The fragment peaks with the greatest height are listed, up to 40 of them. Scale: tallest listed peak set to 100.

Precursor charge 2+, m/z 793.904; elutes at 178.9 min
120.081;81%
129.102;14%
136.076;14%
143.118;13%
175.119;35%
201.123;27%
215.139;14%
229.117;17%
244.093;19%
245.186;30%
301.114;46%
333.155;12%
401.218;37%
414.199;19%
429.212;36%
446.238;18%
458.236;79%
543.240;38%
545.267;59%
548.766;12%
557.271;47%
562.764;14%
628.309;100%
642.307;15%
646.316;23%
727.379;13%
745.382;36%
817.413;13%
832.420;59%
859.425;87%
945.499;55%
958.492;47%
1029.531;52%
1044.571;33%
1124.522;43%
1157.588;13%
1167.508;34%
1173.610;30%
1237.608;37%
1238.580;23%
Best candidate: [+57.0215]-ADGLEVLSVAEAAER (confidence 70%)
Neutral mass: 1585.793 Da
Ions assigned: 175.12 y1 | 446.24 y4 | 646.32 y6 | 745.38 y7 | 832.42 y8 | 945.50 y9 | 1044.57 y10 | 1173.61 y11 | 244.09 b2 | 301.11 b3 | 414.20 b4 | 543.24 b5 | 642.31 b6 | 429.21 y4-17 | 557.27 y5-18 | 628.31 y6-18 | 727.38 y7-18 | 201.12 internal LS | 229.12 internal EV

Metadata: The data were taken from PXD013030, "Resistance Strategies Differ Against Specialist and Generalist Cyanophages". Conditions of this sample: organism: Synechococcus; treatment: cyanophage infection. Proteolysis was carried out with trypsin. Recorded with HCD fragmentation (instrument: Q Exactive).